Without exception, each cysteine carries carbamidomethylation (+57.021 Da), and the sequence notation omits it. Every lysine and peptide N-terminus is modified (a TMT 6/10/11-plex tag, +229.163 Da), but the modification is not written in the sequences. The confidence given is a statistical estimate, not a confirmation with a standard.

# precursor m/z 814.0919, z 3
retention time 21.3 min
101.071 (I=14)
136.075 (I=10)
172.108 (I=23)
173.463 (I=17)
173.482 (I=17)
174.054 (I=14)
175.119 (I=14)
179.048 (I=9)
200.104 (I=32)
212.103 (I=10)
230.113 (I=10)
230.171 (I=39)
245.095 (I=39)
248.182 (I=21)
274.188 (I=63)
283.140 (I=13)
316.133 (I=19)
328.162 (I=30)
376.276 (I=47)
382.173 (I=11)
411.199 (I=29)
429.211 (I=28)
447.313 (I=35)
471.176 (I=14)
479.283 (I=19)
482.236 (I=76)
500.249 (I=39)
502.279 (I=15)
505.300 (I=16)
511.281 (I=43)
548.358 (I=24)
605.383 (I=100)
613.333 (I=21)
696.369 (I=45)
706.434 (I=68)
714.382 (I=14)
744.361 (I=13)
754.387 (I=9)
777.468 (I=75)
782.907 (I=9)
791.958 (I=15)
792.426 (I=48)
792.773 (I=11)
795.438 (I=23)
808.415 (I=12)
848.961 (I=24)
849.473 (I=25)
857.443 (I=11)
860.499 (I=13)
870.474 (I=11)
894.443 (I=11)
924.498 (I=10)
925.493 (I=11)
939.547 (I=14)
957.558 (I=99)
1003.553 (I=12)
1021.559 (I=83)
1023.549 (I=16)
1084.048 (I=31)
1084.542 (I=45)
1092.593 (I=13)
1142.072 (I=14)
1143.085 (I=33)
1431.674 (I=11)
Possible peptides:
  MYQKPANYELPEEDVR (0.90)
PTMs: only the fixed ones
Chemical formula: C103[13C]8H172N24[15N]2O33S
Calculated mass: 2439.2510 Da
Precursor error: +1.2 ppm
Bond coverage: 5 of 15
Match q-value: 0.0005
Protein match: Vacuolar protein sorting-associated protein 28 homolog (CHLRE_16g678100v5, A8J3R6)
Position in protein: 190-205
Residues whose order the peaks leave open: M1-K4, P5-E9, P11-D14
Peaks accounted for:
274.188 → y2
792.426 → b9++
1084.542 → b14++ M+1
230.171 → whole tag
500.249 → y4-H2O
1084.048 → b14++
848.961 → b10++
505.300 → b4++
101.071 → imm Q
175.119 → y1
744.361 → y6
808.415 → parent-NH3+++
1431.674 → y12
857.443 → y7
136.075 → imm Y

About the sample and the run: The sample analysed here came from Chlamydomonas reinhardtii. Experimental condition: material: extracellular vesicles from culture medium. Proteins were digested with trypsin. The spectra come from Orbitrap Fusion, and fragmentation was by HCD.